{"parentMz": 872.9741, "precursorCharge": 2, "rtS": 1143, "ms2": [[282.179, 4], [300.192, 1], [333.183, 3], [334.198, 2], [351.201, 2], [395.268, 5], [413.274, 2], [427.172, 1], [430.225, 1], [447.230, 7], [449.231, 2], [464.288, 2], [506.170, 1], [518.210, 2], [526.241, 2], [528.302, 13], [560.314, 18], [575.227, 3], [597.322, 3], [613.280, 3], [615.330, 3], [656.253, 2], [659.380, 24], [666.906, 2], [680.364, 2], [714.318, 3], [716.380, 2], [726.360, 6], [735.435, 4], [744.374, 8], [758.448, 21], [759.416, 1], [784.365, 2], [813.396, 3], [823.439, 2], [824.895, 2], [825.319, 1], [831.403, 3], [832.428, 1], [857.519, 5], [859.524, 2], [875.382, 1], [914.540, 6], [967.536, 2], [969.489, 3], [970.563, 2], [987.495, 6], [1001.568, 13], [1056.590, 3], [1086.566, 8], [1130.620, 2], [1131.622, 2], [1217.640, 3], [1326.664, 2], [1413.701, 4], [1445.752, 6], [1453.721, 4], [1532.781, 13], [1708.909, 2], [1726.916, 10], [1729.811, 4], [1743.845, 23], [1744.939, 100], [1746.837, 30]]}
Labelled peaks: p (1744.939), y6 (659.380), y7 (758.448), y5 (560.314), b5 (528.302), y10 (1001.568), y15 (1532.781), b7 (744.374), b11 (1086.566), y4 (447.230), y9 (914.540), b10 (987.495), b7-18 (726.360), y14 (1445.752), b4-18 (395.268), y8 (857.519), b3-18 (282.179), b6-18 (597.322), b8-18 (813.396), b8 (831.403), y3 (333.183), y12 (1217.640), b10-18 (969.489), b6 (615.330), y11 isotope (1131.622), y11 (1130.620), b4 (413.274), y16^2 (823.439), a7 (716.380), b3 (300.192)
Ranking:
1. VLSIDSESGVVVLNTGR (0.99)
Modifications: none | Elemental formula: C74H129N21O27 | Theoretical neutral mass: 1743.9367 Da | Error: -1.7 ppm | Matched intensity: 70% | Bonds covered: 14 of 16 | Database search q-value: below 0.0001

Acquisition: Sample from Akkermansia muciniphila ATCC BAA-835. The protease here was trypsin. Measured on timsTOF Pro.